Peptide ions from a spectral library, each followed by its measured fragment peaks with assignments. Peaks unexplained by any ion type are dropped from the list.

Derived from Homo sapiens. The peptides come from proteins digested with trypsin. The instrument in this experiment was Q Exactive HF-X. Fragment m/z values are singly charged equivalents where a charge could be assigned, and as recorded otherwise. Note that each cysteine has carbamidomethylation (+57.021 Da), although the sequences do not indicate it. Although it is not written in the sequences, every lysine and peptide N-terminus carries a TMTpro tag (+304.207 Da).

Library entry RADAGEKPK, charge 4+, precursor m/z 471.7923
112.087 8 immonium R-NH3
305.215 30 intact tag
451.320 20 y1
548.374 80 y2
619.395 9 y6++
630.355 21 b3-NH3
647.381 100 b3
758.412 10 b5-NH3
876.486 9 a6
904.483 46 b6
1336.784 10 b7
1884.158 46 parent
Probability correct: 0.99

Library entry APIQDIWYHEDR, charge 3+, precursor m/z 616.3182
110.072 35 immonium H
112.087 3 immonium R-NH3
136.076 7 immonium Y
158.093 3 y1-NH3
159.092 38 immonium W
175.119 34 y1
183.150 10 int(PI-CO)
211.144 5 int(PI)
244.093 12 int(QD)
267.109 7 int(HE)
290.146 14 y2
301.130 9 int(YH)
305.214 17 intact tag
339.203 3 int(PIQ)
348.257 9 a1
360.159 3 y5++
376.252 100 b1
382.136 4 int(HED)
419.189 10 y3
430.173 3 int(YHE)
454.230 9 int(PIQD)
473.306 8 b2
487.210 4 int(WYH)
539.222 6 y4-NH3
556.248 34 y4
558.395 11 a3
586.390 36 b3
702.285 3 y5-NH3
714.449 4 b4
719.312 35 y5
829.476 42 b5
888.364 10 y6-NH3
905.392 43 y6
942.560 6 b6
1018.476 12 y7
1133.502 13 y8
1244.535 5 y9-NH3
1261.562 6 y9
1471.694 3 y11
Probability correct: 0.99

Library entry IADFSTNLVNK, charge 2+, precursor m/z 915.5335
120.081 20 immonium F
305.214 100 intact tag
390.304 51 a1
418.299 89 b1
451.321 90 y1
489.336 28 b2
548.340 7 y2-NH3
565.364 74 y2
604.364 80 b3
664.432 32 y3
723.436 10 a4
751.433 30 b4
777.518 16 y4
838.464 26 b5
891.560 18 y5
907.025 8 parent-NH3++
939.513 7 b6
992.607 12 y6
1025.555 7 a7
1035.546 10 b7-H2O
1053.554 52 b7
1079.641 8 y7
1138.642 10 a8
1166.641 39 b8
1226.706 12 y8
1265.711 25 b9
1379.752 7 b10
Probability correct: 0.99

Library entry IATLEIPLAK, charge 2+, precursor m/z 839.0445
215.139 3 int(TL)
243.134 3 int(LE)
282.182 2 int(PLA)
305.214 29 intact tag
390.304 22 a1
415.219 5 int(ATLE)
418.299 56 b1
451.321 44 y1
489.337 27 b2
522.358 22 y2
562.388 4 a3
572.376 4 b3-H2O
590.384 42 b3
635.441 5 y3
675.474 4 a4
685.458 5 b4-H2O
703.469 19 b4
732.495 100 y4
804.517 8 a5
832.512 88 b5
845.580 13 y5
917.599 6 a6
945.595 42 b6
974.621 5 y6
1087.705 3 y7
1188.755 3 y8
1259.791 4 y9
1677.083 22 parent
Probability correct: 0.99